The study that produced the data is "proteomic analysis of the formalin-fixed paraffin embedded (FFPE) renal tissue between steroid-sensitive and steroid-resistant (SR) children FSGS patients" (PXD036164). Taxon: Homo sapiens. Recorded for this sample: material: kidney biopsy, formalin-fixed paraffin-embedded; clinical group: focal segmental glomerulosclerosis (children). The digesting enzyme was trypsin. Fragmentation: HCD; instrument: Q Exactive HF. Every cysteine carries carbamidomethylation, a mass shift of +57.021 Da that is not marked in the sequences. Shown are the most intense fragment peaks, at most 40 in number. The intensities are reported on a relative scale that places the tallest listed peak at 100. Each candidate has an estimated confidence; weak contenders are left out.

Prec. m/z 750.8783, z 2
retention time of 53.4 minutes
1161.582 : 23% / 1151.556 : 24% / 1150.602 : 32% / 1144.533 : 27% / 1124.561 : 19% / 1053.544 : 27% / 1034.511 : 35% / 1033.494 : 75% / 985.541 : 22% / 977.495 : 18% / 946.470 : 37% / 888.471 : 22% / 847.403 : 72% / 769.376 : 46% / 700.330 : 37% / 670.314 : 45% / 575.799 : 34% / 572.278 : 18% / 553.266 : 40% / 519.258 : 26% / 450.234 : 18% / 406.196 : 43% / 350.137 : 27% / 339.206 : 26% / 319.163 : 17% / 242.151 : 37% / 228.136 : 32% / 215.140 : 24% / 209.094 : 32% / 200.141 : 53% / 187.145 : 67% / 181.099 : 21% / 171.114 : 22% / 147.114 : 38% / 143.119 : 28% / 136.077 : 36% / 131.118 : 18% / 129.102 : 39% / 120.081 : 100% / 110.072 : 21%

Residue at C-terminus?
Lysine [K].

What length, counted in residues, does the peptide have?
Number of residues: 13.

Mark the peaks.
147.114 y1, 319.163 y3, 406.196 y4, 553.266 y5, 700.330 y6, 847.403 y7, 946.470 y8, 1033.494 y9, 129.102 y1-H2O, 1144.533 y10-NH3, 572.278 y10-H2O 2+, 209.094 b2-H2O, 450.234 b4-H2O, 242.151 int(IQ), 339.206 int(PIQ), 120.081 immonium F

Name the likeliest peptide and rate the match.
- EPIQSVFFFSGDK (0.99)

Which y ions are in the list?
y1, y3, y4, y5, y6, y7, y8 and y9.

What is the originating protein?
Vitronectin (VTN, P04004), residues 431 to 443.

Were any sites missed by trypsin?
No missed sites.